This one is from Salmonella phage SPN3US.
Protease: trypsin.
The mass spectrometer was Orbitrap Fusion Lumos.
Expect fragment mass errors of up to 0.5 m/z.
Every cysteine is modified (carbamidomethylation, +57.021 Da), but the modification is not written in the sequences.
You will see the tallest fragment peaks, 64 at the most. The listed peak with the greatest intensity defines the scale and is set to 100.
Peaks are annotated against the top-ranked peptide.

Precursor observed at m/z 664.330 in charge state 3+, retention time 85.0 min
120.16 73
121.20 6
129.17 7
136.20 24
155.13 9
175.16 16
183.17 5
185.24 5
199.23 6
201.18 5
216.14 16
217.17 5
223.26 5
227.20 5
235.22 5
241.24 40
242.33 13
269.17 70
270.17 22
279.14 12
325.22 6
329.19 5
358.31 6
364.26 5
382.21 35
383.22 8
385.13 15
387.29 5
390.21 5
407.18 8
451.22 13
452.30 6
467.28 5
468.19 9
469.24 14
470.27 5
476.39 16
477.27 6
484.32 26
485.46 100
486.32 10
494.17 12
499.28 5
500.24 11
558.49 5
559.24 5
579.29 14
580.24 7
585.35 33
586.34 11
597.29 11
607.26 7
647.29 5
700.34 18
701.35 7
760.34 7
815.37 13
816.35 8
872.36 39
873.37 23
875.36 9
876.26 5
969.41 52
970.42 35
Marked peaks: 485.46 y9++ | 120.16 imm(F) | 269.17 b2 | 969.41 y9 | 241.24 a2 | 872.36 y8 | 382.21 b3 | 970.42 y9 13C | 585.35 y5 | 484.32 y4 | 136.20 imm(Y) | 873.37 y8 13C | 700.34 y6 | 476.39 y9-H2O++ | 175.16 y1 | 469.24 b4 | 579.29 b5-H2O | 451.22 b4-H2O | 815.37 y7 | 586.34 y5 13C | 597.29 b5 | 875.36 b7 | 383.22 b3 13C | 816.35 y7 13C | 760.34 b6 | 607.26 y11-H2O++ | 701.35 y6 13C | 452.30 b4-H2O 13C | 470.27 b4 13C | 364.26 b3-H2O | 387.29 y3 | 876.26 b7 13C | 467.28 y4-NH3
Best match: [+26.0157]-ELLSQYDFPGDDTPIVR
Probability: 0.85
Mods: an acetaldehyde adduct on the N-terminus; Bond coverage: 14 of 16; Neutral mass: 1989.968 Da; Stretches of unproven order: E1-L2, I15-V16